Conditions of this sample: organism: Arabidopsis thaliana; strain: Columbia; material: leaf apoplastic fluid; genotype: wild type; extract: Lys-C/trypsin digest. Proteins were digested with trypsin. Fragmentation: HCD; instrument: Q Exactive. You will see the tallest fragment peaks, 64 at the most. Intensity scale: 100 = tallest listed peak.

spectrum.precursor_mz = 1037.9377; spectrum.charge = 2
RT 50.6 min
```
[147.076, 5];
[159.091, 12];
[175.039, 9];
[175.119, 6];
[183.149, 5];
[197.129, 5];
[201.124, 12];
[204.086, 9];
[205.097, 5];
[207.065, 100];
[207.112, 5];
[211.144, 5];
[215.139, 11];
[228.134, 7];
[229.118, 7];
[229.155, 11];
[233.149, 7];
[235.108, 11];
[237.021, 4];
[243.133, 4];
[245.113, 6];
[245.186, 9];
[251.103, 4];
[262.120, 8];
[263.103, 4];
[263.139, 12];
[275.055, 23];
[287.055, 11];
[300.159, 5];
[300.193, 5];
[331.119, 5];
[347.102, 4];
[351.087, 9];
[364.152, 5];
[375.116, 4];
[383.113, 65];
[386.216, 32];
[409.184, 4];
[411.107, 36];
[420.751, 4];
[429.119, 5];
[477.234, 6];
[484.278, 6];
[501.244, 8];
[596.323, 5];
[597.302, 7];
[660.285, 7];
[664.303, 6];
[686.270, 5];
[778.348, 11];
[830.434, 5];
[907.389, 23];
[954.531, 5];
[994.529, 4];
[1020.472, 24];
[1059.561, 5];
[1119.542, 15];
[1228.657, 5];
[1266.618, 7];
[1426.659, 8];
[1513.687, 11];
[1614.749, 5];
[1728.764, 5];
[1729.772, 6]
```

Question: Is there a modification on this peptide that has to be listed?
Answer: Yes, modified as follows: carbamidomethylation on C3 and carbamidomethylation on C8.

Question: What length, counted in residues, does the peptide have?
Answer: 19 residues in total.

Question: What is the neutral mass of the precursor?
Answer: Computed: 2073.861 Da. Method: (m/z − 1.00728) × 2.

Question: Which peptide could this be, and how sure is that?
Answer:
1. DAC(cam)GGTSC(cam)FVIENYDGPGR, 0.99

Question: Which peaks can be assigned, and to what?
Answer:
y1 175.119
b3 347.102
y4 386.216
y5 501.244
y6 664.303
y7 778.348
y8 907.389
y9 1020.472
y10 1119.542
y11 1266.618
y12 1426.659
y13 1513.687
y14 1614.749
y16 1728.764
y16 M+1 1729.772